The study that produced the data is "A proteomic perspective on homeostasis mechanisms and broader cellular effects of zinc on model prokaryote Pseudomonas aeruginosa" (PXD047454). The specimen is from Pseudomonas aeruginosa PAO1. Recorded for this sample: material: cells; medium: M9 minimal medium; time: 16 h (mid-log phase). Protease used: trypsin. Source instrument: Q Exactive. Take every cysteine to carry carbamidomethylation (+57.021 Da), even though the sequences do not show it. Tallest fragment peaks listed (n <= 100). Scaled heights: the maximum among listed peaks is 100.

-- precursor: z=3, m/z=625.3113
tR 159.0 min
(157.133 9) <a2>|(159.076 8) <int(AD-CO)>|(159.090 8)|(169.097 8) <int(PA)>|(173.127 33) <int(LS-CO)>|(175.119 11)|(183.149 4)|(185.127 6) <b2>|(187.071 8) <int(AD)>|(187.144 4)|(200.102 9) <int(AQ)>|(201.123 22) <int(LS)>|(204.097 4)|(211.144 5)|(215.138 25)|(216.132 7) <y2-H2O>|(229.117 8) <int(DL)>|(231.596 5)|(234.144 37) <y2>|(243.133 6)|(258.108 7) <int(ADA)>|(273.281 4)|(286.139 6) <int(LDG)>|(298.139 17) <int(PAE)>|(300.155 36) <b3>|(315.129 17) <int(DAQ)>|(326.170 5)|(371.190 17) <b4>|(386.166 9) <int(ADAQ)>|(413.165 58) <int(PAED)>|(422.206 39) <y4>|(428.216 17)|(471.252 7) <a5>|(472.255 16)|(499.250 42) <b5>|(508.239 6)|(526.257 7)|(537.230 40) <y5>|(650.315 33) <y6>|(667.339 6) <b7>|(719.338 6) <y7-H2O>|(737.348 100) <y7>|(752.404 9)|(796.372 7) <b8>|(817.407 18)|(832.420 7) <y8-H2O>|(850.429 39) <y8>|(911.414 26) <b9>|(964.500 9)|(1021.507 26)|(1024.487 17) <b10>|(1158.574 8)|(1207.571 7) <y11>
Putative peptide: LADAQPAEDLLSLDGMSK
Confidence: 0.99
Mods: none
Molecular formula: C79H132N20O30S
Mass error: -1.0 ppm
Backbone bonds with an ion: 13 of 17
From protein: Transcription termination/antitermination protein NusA (nusA, Q9HV54)
Observed mass: 1872.912 Da